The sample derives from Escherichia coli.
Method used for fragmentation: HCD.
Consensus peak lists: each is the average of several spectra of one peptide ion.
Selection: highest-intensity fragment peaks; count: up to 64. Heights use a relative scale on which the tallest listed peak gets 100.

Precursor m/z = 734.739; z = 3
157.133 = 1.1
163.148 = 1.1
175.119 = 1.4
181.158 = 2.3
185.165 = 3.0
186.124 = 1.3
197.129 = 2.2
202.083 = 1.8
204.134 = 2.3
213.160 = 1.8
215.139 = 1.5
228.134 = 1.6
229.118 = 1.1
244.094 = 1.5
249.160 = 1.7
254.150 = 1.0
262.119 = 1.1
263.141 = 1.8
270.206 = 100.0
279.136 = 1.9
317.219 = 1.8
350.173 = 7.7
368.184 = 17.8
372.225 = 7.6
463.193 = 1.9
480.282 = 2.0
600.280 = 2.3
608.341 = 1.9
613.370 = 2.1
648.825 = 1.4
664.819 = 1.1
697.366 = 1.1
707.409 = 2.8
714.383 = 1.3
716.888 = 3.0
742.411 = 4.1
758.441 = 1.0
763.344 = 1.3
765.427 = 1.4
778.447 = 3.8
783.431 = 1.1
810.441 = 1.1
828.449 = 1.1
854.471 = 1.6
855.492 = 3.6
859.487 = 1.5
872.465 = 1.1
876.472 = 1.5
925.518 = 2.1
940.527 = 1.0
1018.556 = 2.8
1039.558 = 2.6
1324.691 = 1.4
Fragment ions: 372.225 = y4, 613.370 = y6 +LQ, 742.411 = y7 +E, 855.492 = y8 +I, 1018.556 = y9 +Y, 828.449 = b9, 810.441 = b9-H2O
Top hit: EGISGLGTLLSGVYIELQPGAK (0.90)
Modifications: none | Monoisotopic mass: 2201.1943 Da | Bonds covered: 6 of 21 | Organism: Escherichia coli